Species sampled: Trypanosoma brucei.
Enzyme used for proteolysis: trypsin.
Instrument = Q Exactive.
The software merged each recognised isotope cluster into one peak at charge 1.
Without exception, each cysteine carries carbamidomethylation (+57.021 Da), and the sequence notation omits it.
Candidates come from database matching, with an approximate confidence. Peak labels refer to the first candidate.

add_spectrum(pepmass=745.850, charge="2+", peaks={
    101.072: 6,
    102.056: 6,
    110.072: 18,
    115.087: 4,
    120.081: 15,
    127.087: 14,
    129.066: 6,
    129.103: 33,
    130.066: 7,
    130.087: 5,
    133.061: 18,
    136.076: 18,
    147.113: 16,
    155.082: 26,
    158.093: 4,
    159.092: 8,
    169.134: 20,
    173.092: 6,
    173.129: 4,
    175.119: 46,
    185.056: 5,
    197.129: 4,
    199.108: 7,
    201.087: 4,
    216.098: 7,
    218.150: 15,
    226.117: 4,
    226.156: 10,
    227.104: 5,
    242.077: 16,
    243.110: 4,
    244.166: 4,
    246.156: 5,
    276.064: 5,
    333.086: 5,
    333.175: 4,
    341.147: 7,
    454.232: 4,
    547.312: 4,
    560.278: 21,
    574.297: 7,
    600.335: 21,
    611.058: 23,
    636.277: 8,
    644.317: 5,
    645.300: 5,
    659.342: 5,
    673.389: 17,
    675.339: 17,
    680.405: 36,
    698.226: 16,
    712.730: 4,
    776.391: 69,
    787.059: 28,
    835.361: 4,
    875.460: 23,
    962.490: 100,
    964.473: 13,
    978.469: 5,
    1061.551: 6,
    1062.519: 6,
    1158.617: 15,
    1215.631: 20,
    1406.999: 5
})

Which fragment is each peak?
y1 +R at 175.12, y5 at 574.30, y6 +T at 675.34, y7 +T at 776.39, y8 +V at 875.46, y9 +S at 962.49, y10 +V at 1061.55, y11 +P at 1158.62, y12 +G at 1215.63, b2 +DC at 276.06, b3 +G at 333.09, y1-NH3 at 158.09, imm. Q at 101.07, imm. E at 102.06

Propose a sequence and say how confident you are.
DCGPVSVTTQAAER (prob. 0.99)

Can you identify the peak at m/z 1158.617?
At m/z 1158.617: y11, corresponding to the last 11 residues (PVSVTTQAAER), charge 1+.

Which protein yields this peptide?
IQ motif and ubiquitin-like domain-containing protein (Tb07.13M20.660, Q57Y89), residues 569 to 582.

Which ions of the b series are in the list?
b2 and b3.

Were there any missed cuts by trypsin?
Count: 0.